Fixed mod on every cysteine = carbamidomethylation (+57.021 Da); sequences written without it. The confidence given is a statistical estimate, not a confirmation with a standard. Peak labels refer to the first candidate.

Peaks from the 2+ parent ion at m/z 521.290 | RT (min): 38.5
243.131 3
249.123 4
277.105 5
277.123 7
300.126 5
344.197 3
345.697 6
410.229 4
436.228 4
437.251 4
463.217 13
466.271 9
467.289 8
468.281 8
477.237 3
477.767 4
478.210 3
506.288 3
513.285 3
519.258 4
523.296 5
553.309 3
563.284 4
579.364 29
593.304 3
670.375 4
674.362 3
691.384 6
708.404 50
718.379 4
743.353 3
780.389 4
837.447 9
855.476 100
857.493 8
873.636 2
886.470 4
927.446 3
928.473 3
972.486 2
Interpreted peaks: 243.131 (int EI), 345.697 (y5-H2O(2+)), 463.217 (b4), 466.271 (y3), 477.767 (y7(2+)), 579.364 (y4), 691.384 (y5-NH3), 708.404 (y5), 837.447 (y6-H2O), 855.476 (y6)
Sequences that fit:
1. SVFEIYKR	very high
Modifications: none
Molecular formula: C49H76N12O13
Monoisotopic mass: 1040.5655 Da
Share of listed intensity explained: 65%

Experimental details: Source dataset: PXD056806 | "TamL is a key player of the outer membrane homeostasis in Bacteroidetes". The origin of the sample is Flavobacterium johnsoniae. Conditions of this sample: medium: CYE medium. The proteins had been digested by trypsin. MS/MS acquired on timsTOF Pro.